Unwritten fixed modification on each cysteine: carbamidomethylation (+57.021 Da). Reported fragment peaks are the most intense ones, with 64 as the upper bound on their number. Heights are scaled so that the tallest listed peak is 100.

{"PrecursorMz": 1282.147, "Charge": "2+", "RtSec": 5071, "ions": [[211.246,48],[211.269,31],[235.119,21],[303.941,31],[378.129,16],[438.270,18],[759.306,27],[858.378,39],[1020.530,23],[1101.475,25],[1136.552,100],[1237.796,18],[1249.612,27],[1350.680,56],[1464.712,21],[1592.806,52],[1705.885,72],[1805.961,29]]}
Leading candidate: YTEMPHVIEITLPMLCSYLPR
Probability correct: 0.90
Competing matches: none
Chemical formula: C116H183N27O32S3 | Calculated monoisotopic mass: 2562.2685 Da | Explained intensity: 56% | Source protein: Ryanodine receptor 1 (Ryr1, E9PZQ0)
Peaks accounted for:
1136.552,y9
1350.680,y11
1592.806,y13
1705.885,y14
759.306,b6
858.378,b7
235.119,internal PH

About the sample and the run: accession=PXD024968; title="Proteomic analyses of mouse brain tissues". The sample was sourced from Mus musculus. Protease: trypsin. Instrument = Q Exactive HF; fragmentation = HCD.